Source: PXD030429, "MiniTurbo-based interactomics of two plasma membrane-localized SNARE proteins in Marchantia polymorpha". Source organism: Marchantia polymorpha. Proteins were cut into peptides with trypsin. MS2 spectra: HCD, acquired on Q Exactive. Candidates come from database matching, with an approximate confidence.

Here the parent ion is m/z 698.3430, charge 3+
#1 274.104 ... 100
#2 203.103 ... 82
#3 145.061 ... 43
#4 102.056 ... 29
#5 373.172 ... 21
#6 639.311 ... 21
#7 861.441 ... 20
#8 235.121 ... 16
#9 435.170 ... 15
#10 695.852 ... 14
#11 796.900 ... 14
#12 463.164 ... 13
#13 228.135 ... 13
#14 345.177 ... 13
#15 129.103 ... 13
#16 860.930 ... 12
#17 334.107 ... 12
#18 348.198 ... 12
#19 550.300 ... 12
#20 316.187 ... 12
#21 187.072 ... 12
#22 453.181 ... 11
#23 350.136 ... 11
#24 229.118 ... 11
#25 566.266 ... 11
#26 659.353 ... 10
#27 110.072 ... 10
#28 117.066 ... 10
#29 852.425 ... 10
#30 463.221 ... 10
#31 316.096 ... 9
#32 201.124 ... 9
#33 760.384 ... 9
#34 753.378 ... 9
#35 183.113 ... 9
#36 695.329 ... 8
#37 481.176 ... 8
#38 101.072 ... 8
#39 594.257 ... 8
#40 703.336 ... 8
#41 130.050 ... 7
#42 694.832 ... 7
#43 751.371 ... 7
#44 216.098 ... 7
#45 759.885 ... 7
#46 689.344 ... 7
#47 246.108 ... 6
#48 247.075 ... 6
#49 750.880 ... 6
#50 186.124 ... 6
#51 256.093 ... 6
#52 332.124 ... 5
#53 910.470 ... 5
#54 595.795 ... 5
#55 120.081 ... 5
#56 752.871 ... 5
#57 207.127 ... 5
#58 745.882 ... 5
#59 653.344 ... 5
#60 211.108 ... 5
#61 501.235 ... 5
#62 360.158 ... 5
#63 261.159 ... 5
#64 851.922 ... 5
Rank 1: SGEVQSAETSAGKPDVPHLPS
Confidence: 99%
Mods: none
Chemical formula: C88H141N25O34
Calculated mass: 2092.0073 Da
Mass error: -0.1 ppm
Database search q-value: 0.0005
Precursor neutral mass: 2092.007 Da
Specificity: one end was not made by the enzyme
Order not fixed by the main ion series: S1-G2, A7-E8, T9-K13, P14-V16, P17-H18, P20-S21
Interpreted peaks:
- 274.104: b3
- 203.103: y2
- 145.061: b2
- 102.056: imm(E)
- 373.172: b4
- 861.441: y8
- 235.121: PH internal
- 796.900: y16²⁺
- 228.135: VQ internal
- 345.177: a4
- 860.930: y17²⁺
- 550.300: y5
- 316.187: y3
- 187.072: GE internal
- 229.118: EV internal
- 659.353: PDVPHL internal
- 110.072: imm(H)
- 117.066: a2
- 852.425: y17-NH3²⁺
- 201.124: EV-CO internal
- 753.378: y15²⁺
- 101.072: imm(Q)
- 216.098: QS internal
- 246.108: a3
- 186.124: GK internal
- 256.093: b3-H2O
- 910.470: y18²⁺
- 653.344: y13²⁺
- 211.108: EV-H2O internal
- 501.235: b5
- 851.922: y17-H2O²⁺